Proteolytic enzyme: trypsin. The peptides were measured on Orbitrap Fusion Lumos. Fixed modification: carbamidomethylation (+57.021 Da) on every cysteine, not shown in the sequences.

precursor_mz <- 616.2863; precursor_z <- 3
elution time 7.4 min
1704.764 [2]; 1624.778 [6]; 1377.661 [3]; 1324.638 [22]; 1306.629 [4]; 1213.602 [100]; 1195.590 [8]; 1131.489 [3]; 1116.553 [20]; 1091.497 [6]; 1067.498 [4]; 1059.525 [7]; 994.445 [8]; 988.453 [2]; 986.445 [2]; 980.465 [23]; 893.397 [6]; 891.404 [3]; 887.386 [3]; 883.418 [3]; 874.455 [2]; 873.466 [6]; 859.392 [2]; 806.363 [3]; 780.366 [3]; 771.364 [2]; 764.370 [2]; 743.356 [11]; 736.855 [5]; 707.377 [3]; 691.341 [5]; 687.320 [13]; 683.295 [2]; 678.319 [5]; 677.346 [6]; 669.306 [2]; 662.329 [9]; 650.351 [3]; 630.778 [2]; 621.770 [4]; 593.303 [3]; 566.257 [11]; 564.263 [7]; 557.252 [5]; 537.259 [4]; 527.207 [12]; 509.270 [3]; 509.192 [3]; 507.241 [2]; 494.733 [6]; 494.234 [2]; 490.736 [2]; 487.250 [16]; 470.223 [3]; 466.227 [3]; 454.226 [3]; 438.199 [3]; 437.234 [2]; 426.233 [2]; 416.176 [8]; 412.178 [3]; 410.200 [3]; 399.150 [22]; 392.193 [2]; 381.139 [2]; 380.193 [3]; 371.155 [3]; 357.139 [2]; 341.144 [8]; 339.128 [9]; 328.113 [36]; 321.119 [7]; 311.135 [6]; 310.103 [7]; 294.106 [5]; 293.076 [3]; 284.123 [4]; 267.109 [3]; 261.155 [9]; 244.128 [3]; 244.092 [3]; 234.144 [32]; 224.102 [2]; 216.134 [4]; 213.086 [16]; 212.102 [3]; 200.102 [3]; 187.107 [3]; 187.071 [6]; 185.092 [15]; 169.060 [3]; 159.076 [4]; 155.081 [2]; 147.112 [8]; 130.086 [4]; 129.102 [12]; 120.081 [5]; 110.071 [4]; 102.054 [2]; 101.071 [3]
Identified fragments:
| m/z | ion |
|---|---|
| 147.112 | y1 +K |
| 261.155 | y2 +N |
| 487.250 | y4 +PE |
| 244.128 | y4^2 |
| 691.341 | y6 +GF |
| 806.363 | y7 +D |
| 893.397 | y8 +S |
| 994.445 | y9 +T |
| 1131.489 | y10 +H |
| 566.257 | y10^2 |
| 630.778 | y11^2 +E |
| 687.320 | y12^2 +L |
| 736.855 | y13^2 +V |
| 780.366 | y14^2 +S |
| 859.392 | y16^2 +GT |
| 187.071 | b2 +EG |
| 129.102 | y1-H2O |
| 130.086 | y1-NH3 |
| 470.223 | y4-NH3 |
| 438.199 | y8-H2O^2 |
| 557.252 | y10-H2O^2 |
| 621.770 | y11-H2O^2 |
| 678.319 | y12-H2O^2 |
| 771.364 | y14-H2O^2 |
| 169.060 | b2-H2O |
| 357.139 | b4-H2O |
| 102.054 | a1 |
| 159.076 | a2 |
| 341.144 | int. PEN |
| 380.193 | int. LEH |
| 110.071 | immonium H |
| 120.081 | immonium F |
Likeliest peptide: EGTSVLEHTSDGFPENK - 0.99
Mods: none; Monoisotopic mass: 1845.8381 Da; Error: -0.5 ppm; Intensity explained: 24%; Neutral mass: 1845.837 Da; Order not fixed by the main ion series: G12-F13, P14-E15